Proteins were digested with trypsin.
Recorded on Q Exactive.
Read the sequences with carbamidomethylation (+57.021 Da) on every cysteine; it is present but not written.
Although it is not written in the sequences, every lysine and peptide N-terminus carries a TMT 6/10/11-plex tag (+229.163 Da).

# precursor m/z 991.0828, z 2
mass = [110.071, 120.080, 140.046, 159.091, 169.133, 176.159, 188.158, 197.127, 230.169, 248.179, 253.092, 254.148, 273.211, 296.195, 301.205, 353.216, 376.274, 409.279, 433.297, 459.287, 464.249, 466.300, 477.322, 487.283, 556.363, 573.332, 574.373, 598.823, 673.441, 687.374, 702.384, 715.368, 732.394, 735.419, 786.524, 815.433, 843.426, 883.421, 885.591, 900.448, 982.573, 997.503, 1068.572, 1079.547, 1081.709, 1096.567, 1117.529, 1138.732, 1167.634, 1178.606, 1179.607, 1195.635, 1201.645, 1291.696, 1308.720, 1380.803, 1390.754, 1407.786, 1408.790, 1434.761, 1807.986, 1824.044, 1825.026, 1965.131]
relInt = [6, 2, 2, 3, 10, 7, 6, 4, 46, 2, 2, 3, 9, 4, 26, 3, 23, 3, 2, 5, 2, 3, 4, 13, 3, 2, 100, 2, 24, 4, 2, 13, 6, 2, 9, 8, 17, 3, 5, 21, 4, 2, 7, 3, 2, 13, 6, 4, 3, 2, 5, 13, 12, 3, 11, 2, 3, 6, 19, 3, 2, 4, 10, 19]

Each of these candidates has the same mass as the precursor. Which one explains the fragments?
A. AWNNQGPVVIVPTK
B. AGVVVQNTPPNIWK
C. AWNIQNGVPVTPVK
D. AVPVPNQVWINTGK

A

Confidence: 0.99
Annotation:
376.274  y1
477.322  y2
574.373  y3
673.441  y4
786.524  y5
885.591  y6
1081.709  y8
1138.732  y9
301.205  b1
487.283  b2
715.368  b4
843.426  b5
900.448  b6
997.503  b7
1096.567  b8
1195.635  b9
1308.720  b10
1407.786  b11
556.363  y3-H2O
883.421  b6-NH3
1079.547  b8-NH3
1178.606  b9-NH3
1291.696  b10-NH3
1390.754  b11-NH3
273.211  a1
459.287  a2
573.332  a3
687.374  a4
815.433  a5
1068.572  a8
1167.634  a9
982.573  p-NH3 2+
169.133  internal PV-CO
197.127  internal PV
254.148  internal GPV
296.195  internal PVV
353.216  internal GPVV
409.279  internal PVVI
159.091  imm. W
230.169  whole tag